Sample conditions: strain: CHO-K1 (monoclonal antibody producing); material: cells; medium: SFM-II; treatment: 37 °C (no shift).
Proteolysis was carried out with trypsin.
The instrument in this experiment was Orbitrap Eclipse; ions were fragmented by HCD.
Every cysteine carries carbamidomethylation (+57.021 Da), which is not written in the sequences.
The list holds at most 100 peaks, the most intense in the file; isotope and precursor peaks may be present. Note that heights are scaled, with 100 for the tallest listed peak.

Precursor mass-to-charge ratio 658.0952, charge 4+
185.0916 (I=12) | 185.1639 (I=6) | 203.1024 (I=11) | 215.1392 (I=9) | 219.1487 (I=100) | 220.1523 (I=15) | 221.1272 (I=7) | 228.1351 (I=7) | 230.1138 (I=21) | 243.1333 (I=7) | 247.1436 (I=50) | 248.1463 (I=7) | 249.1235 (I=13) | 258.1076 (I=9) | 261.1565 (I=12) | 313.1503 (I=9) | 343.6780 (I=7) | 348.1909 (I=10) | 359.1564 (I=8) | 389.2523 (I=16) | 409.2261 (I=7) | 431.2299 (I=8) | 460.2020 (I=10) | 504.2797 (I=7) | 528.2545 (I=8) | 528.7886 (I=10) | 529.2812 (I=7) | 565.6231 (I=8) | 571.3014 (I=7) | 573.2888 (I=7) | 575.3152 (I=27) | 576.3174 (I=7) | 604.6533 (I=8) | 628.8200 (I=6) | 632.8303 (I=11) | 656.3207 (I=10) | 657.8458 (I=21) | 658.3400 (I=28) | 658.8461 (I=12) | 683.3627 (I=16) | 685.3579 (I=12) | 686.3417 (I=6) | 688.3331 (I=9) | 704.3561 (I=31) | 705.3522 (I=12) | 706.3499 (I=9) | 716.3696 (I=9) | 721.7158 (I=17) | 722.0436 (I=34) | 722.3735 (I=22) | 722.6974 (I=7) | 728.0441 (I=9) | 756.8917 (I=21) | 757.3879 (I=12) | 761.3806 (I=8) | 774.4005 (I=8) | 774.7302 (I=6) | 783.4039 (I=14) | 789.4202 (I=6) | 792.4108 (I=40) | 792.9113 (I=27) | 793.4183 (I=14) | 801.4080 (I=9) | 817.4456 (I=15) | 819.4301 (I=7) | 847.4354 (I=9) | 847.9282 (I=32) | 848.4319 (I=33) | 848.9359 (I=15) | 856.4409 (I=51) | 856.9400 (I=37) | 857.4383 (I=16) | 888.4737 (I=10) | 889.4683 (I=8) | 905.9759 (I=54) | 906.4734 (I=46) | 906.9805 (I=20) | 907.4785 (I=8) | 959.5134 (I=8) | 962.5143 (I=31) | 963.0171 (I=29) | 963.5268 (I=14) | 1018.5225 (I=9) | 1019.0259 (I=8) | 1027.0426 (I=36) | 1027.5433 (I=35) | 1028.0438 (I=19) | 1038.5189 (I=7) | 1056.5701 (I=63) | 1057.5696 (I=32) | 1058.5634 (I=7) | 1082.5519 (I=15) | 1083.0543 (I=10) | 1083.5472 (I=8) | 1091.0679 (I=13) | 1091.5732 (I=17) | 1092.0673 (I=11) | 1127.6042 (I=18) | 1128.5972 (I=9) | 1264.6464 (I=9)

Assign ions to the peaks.
261.1565 [y3 +GGK], 389.2523 [y4 +K], 504.2797 [y5 +D], 575.3152 [y6 +A], 704.3561 [y7 +E], 817.4456 [y8 +L], 409.2261 [y8²⁺], 888.4737 [y9 +A], 959.5134 [y10 +A], 1056.5701 [y11 +P], 528.7886 [y11²⁺], 1127.6042 [y12 +A], 632.8303 [y13²⁺ +H], 683.3627 [y14²⁺ +T], 756.8917 [y15²⁺ +F], 792.4108 [y16²⁺ +A], 856.4409 [y17²⁺ +Q], 571.3014 [y17³⁺], 905.9759 [y18²⁺ +V], 962.5143 [y19²⁺ +L], 1027.0426 [y20²⁺ +E], 1091.0679 [y21²⁺ +Q], 247.1436 [b2 +VF], 348.1909 [b3 +T], 819.4301 [b7], 1264.6464 [b11], 686.3417 [y7-H2O], 343.6780 [y7-H2O²⁺], 783.4039 [y16-H2O²⁺], 847.4354 [y17-H2O²⁺], 847.9282 [y17-NH3²⁺], 1018.5225 [y20-NH3²⁺], 1082.5519 [y21-NH3²⁺], 431.2299 [b4-H2O], 688.3331 [b6-H2O], 801.4080 [b7-H2O], 219.1487 [a2], 185.0916 [int. TT-H2O], 203.1024 [int. TT], 215.1392 [int. EL-CO], 221.1272 [int. FT-CO], 228.1351 [int. VQ], 230.1138 [int. TQ], 243.1333 [int. EL], 249.1235 [int. FT], 258.1076 [int. QE], 359.1564 [int. TQE], 460.2020 [int. TTQE], 220.1523 [a2 iso1], 248.1463 [b2 iso1], 576.3174 [y6 iso1], 757.3879 [y15²⁺ iso1], 792.9113 [y16²⁺ iso1], 793.4183 [y16²⁺ iso2], 848.4319 [y17-NH3²⁺ iso1], 848.9359 [y17-NH3²⁺ iso2], 856.9400 [y17²⁺ iso1], 857.4383 [y17²⁺ iso2], 906.4734 [y18²⁺ iso1], 906.9805 [y18²⁺ iso2], 907.4785 [y18²⁺ iso3], 963.0171 [y19²⁺ iso1], 963.5268 [y19²⁺ iso2], 1019.0259 [y20-NH3²⁺ iso1], 1027.5433 [y20²⁺ iso1], 1028.0438 [y20²⁺ iso2], 1057.5696 [y11 iso1], 1083.0543 [y21-NH3²⁺ iso1], 1083.5472 [y21-NH3²⁺ iso2], 1091.5732 [y21²⁺ iso1], 1092.0673 [y21²⁺ iso2]

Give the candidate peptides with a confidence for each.
VFTTQELVQAFTHAPAALEADKGGK (prob. 99%)

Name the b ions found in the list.
b2, b3, b7 and b11.

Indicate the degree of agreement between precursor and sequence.
The theoretical m/z is 658.0960, which gives an error of -1.2 ppm.

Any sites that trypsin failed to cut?
Missed cleavage count: 1; located after K22.

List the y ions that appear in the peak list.
y3, y4, y5, y6, y7, y8, y9, y10, y11, y12, y13, y14, y15, y16, y17, y18, y19, y20 and y21.